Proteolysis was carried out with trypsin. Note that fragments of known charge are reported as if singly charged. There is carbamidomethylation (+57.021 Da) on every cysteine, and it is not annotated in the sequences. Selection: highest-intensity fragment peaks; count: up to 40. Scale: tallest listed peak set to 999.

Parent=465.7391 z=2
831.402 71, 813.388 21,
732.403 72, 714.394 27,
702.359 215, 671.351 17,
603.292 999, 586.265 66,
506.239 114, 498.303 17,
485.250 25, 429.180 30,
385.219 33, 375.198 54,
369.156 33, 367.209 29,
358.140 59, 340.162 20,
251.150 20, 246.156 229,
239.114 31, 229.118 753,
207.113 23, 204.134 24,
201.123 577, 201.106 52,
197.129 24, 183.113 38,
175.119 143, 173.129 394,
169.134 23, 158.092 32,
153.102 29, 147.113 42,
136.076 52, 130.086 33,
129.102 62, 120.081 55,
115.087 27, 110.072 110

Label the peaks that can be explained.
175.119: y1+, 246.156: y2+, 375.198: y3+, 506.239: y4+, 603.292: y5+, 702.359: y6+, 831.402: y7+, 229.118: b2+, 158.092: y1-NH3+, 586.265: y5-NH3+, 813.388: y7-H2O+, 201.123: a2+, 169.134: int. VP-CO, 197.129: int. VP, 429.180: int. PMEA

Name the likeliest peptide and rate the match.
VEVPMEAR
Est. probability: 99%

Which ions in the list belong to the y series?
y1, y2, y3, y4, y5, y6 and y7.

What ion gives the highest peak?
You are looking at y5+ at m/z 603.292, which corresponds to the last 5 residues (PMEAR), charge 1+.